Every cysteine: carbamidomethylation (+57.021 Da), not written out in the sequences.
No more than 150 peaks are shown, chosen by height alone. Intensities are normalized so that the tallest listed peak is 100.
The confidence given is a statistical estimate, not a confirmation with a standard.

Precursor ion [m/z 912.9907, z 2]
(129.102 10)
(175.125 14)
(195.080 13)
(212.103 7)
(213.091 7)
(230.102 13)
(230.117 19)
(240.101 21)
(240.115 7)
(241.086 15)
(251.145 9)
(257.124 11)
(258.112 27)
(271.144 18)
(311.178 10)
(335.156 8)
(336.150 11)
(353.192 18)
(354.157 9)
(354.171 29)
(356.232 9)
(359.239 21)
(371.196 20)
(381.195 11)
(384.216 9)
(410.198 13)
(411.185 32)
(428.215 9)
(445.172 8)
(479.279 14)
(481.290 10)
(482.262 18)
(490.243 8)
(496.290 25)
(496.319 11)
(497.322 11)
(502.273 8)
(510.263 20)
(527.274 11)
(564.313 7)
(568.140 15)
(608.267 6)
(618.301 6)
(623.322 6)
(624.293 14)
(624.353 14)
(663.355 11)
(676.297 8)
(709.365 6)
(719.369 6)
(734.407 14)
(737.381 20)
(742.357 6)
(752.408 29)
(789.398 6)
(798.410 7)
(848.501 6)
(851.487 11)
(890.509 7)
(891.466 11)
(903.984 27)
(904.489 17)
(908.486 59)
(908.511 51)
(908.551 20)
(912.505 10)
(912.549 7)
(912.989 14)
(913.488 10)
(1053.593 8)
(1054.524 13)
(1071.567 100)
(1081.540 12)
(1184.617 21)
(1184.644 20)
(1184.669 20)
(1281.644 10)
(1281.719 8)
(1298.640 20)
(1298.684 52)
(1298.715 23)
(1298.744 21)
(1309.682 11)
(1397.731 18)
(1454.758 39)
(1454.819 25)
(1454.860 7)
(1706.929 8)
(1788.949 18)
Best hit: QELGVNLYGVQQHLAR
Reliability: high, 99%
Calculated mass: 1823.9642 Da
Precursor error: +1.4 ppm
Bonds covered: 12 of 15
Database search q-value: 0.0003
From protein: Coiled-coil domain-containing protein 40 (Ccdc40, Q8BI79)
Location: 375-390
Species: Mus musculus
Observed mass: 1823.967 Da
Residues whose order the peaks leave open: Q1-E2, L14-R16
Explained peaks: 230.117 is a2, 240.101 is b2-H2O, 241.086 is b2-NH3, 257.124 is internal QQ, 258.112 is b2, 354.171 is b3-NH3, 359.239 is y3, 371.196 is b3, 410.198 is b4-H2O, 411.185 is b4-NH3, 428.215 is b4, 479.279 is y4-NH3, 496.290 is y4, 510.263 is b5-NH3, 527.274 is b5, 623.322 is b6-H2O, 624.293 is b6-NH3, 624.353 is y5, 719.369 is y13-NH3 2+, 737.381 is b7-NH3, 752.408 is y6, 851.487 is y7, 891.466 is y8-NH3, 903.984 is p-H2O 2+, 904.489 is p-H2O 2+ isotope, 908.511 is y8, 912.989 is p 2+, 913.488 is p 2+ isotope, 1054.524 is y9-NH3, 1071.567 is y9, 1184.617 is b11-NH3, 1184.644 is y10, 1281.644 is y11-NH3, 1298.684 is y11, 1397.731 is y12, 1454.758 is y13

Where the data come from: In terms of species, the sample is from Mus musculus. Experimental condition: material: testis; genotype: pAcr-EGFP transgenic; extract: anti-GFP immunoprecipitation. Digestion enzyme: trypsin. MS instrument: TripleTOF 5600.